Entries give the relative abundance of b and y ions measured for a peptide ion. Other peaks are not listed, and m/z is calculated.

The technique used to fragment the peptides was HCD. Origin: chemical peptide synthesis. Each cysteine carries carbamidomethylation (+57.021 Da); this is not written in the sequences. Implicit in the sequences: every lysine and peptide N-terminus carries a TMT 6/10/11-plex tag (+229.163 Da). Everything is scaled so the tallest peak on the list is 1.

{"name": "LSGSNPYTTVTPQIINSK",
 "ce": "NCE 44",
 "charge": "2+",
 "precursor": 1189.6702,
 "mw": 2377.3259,
 "peakList": [[343.254,0.530,"b1"],[376.276,0.390,"y1"],[430.286,0.330,"b2"],[463.308,0.340,"y2"],[487.308,0.330,"b3"],[574.340,0.400,"b4"],[577.351,0.280,"y3"],[688.383,1.000,"b5"],[690.435,0.240,"y4"],[785.435,0.160,"b6"],[803.519,0.040,"y5"],[948.499,0.190,"b7"],[1028.630,0.160,"y7"],[1049.547,0.100,"b8"],[1150.594,0.050,"b9"]]}

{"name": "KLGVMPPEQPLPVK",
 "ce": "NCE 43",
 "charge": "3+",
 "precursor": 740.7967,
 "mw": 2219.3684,
 "peakList": [[286.702,0.090,"y3++"],[294.218,0.050,"b1++"],[350.760,0.060,"b2++"],[376.276,0.640,"y1"],[379.270,0.520,"b3++"],[428.805,0.510,"b4++"],[475.344,0.180,"y2"],[494.325,0.510,"b5++"],[542.851,0.090,"b6++"],[572.397,1.000,"y3"],[587.428,0.200,"b1"],[617.374,0.020,"y9++"],[655.899,0.040,"b8++"],[685.481,0.090,"y4"],[700.512,0.090,"b2"],[719.928,0.020,"b9++"],[757.534,0.260,"b3"],[782.534,0.150,"y5"],[856.602,0.270,"b4"],[987.643,0.170,"b5"],[1136.688,0.010,"y8"],[1310.791,0.010,"b8"]]}

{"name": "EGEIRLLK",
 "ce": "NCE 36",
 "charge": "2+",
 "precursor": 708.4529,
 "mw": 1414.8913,
 "peakList": [[359.213,0.330,"b1"],[376.276,0.760,"y1"],[379.776,0.050,"y4++"],[407.735,0.110,"b5++"],[416.234,0.090,"b2"],[436.318,0.710,"y5++"],[464.277,0.060,"b6++"],[489.360,0.300,"y2"],[500.839,0.020,"y6++"],[520.819,0.100,"b7++"],[529.350,1.000,"y7++"],[545.277,0.520,"b3"],[602.444,0.360,"y3"],[658.361,0.130,"b4"],[758.545,0.060,"y4"],[814.462,0.200,"b5"],[871.629,0.350,"y5"],[927.546,0.080,"b6"],[1000.672,0.030,"y6"],[1040.630,0.250,"b7"],[1057.693,0.270,"y7"]]}

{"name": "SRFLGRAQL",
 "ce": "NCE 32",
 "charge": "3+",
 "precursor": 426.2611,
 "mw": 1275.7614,
 "peakList": [[132.102,0.348,"y1"],[237.155,0.879,"b2++"],[260.160,0.030,"y2"],[310.690,0.076,"b3++"],[317.202,0.106,"b1"],[367.232,0.182,"b4++"],[395.742,0.167,"b5++"],[473.793,0.076,"b6++"],[480.791,0.061,"y8++"],[487.299,0.697,"y4"],[509.311,1.000,"b7++"],[544.320,0.939,"y5"],[657.404,0.303,"y6"],[790.477,0.015,"b5"],[804.473,0.242,"y7"]]}

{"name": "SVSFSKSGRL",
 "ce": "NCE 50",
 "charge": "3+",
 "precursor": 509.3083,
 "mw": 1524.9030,
 "peakList": [[132.102,0.130,"y1"],[288.203,0.070,"y2"],[317.202,1.000,"b1"],[345.224,0.070,"y3"],[416.271,0.630,"b2"],[432.257,0.090,"y4"],[503.303,0.860,"b3"],[547.834,0.150,"b6++"],[555.827,0.040,"y8++"],[591.350,0.060,"b7++"],[650.371,0.220,"b4"],[737.403,0.140,"b5"],[1110.647,0.050,"y8"]]}

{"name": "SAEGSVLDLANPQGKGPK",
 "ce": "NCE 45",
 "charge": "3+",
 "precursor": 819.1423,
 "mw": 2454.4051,
 "peakList": [[317.202,0.340,"b1"],[376.276,0.320,"y1"],[388.239,0.260,"b2"],[444.308,0.030,"y4++"],[472.818,0.050,"y5++"],[473.328,0.340,"y2"],[517.282,0.380,"b3"],[530.350,0.400,"y3"],[536.848,0.020,"y6++"],[574.303,0.310,"b4"],[585.374,0.150,"y7++"],[642.395,0.020,"y8++"],[661.335,0.970,"b5"],[760.404,0.650,"b6"],[873.488,0.150,"b7"],[887.608,0.060,"y4"],[944.629,0.150,"y5"],[988.515,1.000,"b8"],[1072.688,0.030,"y6"],[1101.599,0.080,"b9"],[1169.741,0.130,"y7"],[1172.636,0.060,"b10"],[1286.679,0.060,"b11"]]}

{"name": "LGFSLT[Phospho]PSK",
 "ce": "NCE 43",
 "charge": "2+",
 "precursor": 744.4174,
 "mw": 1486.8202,
 "peakList": [[343.254,0.420,"b1"],[376.276,0.490,"y1"],[400.276,0.390,"b2"],[463.308,0.120,"y2"],[547.344,0.360,"b3"],[560.361,1.000,"y3"],[634.376,0.410,"b4"],[747.460,0.160,"b5"]]}